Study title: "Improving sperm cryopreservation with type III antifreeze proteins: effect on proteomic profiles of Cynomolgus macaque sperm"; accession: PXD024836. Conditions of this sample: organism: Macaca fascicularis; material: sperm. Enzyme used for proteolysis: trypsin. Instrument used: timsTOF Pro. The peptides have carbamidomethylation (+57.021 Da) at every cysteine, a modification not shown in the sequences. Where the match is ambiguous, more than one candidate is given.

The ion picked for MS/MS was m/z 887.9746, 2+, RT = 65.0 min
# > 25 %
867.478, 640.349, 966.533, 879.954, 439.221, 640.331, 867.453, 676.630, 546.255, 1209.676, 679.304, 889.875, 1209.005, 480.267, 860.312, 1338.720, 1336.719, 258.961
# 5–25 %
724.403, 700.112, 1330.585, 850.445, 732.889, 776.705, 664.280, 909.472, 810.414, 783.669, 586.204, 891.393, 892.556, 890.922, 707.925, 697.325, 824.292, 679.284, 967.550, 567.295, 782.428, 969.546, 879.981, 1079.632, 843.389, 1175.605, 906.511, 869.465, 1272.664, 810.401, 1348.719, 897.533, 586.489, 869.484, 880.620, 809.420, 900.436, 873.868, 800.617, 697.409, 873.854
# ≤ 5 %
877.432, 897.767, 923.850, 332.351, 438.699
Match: PNVQQEIVNIHNTLR
Probability: 0.99
Theoretical neutral mass: 1773.9486 Da
Mass error: -7.8 ppm
Matched intensity: 32%
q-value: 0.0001
Measured neutral mass: 1773.935 Da
Order taken from the database: P1-N2, N9-I10, N12-R15
Peak labels:
439.221 b4
567.295 b5
640.349 y5
679.304 b6-NH3
732.889 y12++
782.428 y13++
809.420 b7
850.445 y7-NH3
867.478 y7
966.533 y8
1079.632 y9
1272.664 b11
1336.719 y11